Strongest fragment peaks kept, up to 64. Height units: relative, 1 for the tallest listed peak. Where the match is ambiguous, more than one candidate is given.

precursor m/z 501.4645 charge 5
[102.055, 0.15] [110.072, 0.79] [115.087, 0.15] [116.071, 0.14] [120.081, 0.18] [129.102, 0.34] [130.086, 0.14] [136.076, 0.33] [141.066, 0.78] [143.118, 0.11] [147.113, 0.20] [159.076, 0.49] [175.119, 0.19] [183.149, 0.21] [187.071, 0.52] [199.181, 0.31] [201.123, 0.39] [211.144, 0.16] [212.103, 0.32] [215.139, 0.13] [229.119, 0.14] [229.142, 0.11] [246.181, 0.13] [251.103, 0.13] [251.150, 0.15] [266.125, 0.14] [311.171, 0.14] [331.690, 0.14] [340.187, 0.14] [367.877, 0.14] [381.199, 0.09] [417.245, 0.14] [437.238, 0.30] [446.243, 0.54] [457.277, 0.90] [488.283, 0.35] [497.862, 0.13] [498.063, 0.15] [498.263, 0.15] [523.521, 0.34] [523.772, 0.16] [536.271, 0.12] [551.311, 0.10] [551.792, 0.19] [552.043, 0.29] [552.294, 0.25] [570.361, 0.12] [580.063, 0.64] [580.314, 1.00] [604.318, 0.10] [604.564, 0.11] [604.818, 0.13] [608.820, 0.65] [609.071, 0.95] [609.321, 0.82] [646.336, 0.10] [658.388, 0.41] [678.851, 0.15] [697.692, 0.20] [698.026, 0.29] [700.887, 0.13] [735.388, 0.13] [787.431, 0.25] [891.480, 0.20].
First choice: ADLIHQINELHENKDYLPNVK
Match confidence: fairly confident, 90%
Modifications: none | Chemical formula: C111H175N31O35 | Calculated monoisotopic mass: 2502.2867 Da | Bonds covered: 9 of 20 | From protein: Glycerol-3-phosphate dehydrogenase [NAD(P)+] (gpsA, P46919) | Observed mass: 2502.286 Da | Order taken from the database: A1-D2, H5-Q6, I7-E9, H11-Y16, P18-N19
Assigned peaks:
* 457.277 = y4
* 609.321 = y15^3
* 110.072 = imm(H)
* 187.071 = b2
* 159.076 = a2
* 129.102 = y1-H2O
* 136.076 = imm(Y)
* 698.026 = y17^3 isotope
* 697.692 = y17^3
* 147.113 = y1
* 102.055 = imm(E)
* 498.263 = p-NH3^5 isotope
* 498.063 = p-NH3^5
* 678.851 = y11^2
* 130.086 = y1-NH3
* 311.171 = int(PNV)
* 246.181 = y2
* 735.388 = y12^2
* 497.862 = p-H2O^5
* 570.361 = y5
* 229.142 = y4^2

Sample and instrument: Species sampled: Bacillus subtilis subsp. subtilis str. 168. Sample details: strain: 168; material: cell debris (insoluble fraction); treatment: in-cell crosslinking with DSSO; fraction: SCX 17-21. Protease used: trypsin. Analysis was carried out on Q Exactive HF.